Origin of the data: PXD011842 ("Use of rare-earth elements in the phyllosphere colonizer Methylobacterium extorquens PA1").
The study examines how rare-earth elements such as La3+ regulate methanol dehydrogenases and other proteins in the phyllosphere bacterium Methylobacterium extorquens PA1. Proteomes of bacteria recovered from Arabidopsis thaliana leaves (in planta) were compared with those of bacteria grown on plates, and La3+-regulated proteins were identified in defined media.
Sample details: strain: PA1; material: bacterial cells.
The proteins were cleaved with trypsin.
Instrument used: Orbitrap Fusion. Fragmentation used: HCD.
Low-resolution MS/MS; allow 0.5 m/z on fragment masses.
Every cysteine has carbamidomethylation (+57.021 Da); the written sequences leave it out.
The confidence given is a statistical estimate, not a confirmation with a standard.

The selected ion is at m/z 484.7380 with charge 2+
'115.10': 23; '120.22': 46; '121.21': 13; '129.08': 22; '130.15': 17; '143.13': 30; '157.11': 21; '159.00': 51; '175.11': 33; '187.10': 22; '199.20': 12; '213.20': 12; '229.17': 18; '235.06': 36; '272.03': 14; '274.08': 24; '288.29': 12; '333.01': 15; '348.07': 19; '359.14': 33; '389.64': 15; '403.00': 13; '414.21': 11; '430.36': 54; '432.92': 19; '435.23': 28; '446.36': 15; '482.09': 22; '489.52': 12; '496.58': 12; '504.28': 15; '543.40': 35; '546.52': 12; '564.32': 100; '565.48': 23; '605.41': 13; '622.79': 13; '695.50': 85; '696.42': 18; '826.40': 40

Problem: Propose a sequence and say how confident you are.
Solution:
- AAMMELFR, 99%

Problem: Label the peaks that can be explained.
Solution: {"a2": 115.10, "immonium F": 120.22, "b2": 143.13, "y1-H2O": 157.11, "y1": 175.11, "b3": 274.08, "y3": 435.23, "y4": 564.32, "y4 iso1": 565.48, "y5": 695.50, "y5 iso1": 696.42, "y6": 826.40}

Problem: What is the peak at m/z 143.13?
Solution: The peak at m/z 143.13 comes from b2, that is, the first 2 residues (AA), charge 1+.

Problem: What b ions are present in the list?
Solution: b2 and b3.

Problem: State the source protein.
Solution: DNA polymerase III subunit alpha (dnaE, A0AAX3WHV2), residues 255 to 262.